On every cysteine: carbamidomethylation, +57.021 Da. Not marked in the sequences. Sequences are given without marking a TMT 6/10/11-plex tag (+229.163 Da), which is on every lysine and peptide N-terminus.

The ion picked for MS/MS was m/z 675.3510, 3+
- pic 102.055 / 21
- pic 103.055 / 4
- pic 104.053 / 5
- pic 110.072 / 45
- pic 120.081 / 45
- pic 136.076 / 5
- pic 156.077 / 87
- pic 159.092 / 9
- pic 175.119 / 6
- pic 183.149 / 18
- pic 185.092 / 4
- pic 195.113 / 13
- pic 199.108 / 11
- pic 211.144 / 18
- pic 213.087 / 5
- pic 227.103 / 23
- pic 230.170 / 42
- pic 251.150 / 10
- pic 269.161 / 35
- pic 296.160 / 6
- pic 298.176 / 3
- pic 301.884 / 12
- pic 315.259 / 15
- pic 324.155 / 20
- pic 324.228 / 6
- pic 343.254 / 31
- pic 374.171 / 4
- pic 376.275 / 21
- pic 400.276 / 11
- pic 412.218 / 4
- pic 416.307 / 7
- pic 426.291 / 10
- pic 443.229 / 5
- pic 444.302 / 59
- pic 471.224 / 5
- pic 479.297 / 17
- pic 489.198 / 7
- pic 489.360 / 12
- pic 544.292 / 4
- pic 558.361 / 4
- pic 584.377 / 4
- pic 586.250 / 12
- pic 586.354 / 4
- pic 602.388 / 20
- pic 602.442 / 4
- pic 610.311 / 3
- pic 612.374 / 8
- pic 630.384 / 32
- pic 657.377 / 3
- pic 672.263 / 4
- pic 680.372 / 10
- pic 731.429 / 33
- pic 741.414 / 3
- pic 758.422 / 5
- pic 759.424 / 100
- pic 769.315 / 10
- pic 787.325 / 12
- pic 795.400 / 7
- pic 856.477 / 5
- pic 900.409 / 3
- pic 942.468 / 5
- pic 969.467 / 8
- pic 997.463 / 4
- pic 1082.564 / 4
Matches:
  LTWEPPEFDGGSPILH: 0.99
Elemental formula: C92[13C]4H139N20[15N]O27
Precursor mass error: +2.9 ppm
Matched intensity: 83%
Backbone bonds with an ion: 11 of 15
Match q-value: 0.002
From protein: Titin (Ttn, A2ASS6)
Position in protein: 16287-16302
Species: Mus musculus
Neutral mass: 2023.031 Da
Specificity: one end was not made by the enzyme
Residues whose order the peaks leave open: P6-E7, G10-S12, P13-I14
Peak identities:
b4+: 759.424
y1+: 156.077
b2+: 444.302
Imm-H: 110.072
Imm-F: 120.081
cleaved tag: 230.170
y2+: 269.161
a4+: 731.429
b3+: 630.384
b1+: 343.254
internal EP: 227.103
Imm-E: 102.055
internal EPP: 324.155
a3+: 602.388
internal PI-CO: 183.149
internal PI: 211.144
y4+: 479.297
a1+: 315.259
internal PP: 195.113
internal PPEFD: 586.250
internal EP-CO: 199.108
y7+: 680.372
b2-H2O+: 426.291
y2-H2O+: 251.150
Imm-W: 159.092
b3-H2O+: 612.374
a2+: 416.307
y8+: 795.400
internal PEFD: 489.198
internal PIL: 324.228
b5+: 856.477
y9+: 942.468
internal PPEF: 471.224
internal PEF: 374.171
b7+: 1082.564
internal SP: 185.092
b4-H2O+: 741.414
internal SPI: 298.176

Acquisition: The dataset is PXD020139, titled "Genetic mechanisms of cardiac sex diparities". Organism(s): Mus musculus. Recorded for this sample: material: heart; mixed conditions: sexes and strains or genotypes in one TMT set; fraction: 3. The sample was digested using trypsin. The peptide ions were fragmented by HCD; the mass spectrometer was Q Exactive HF.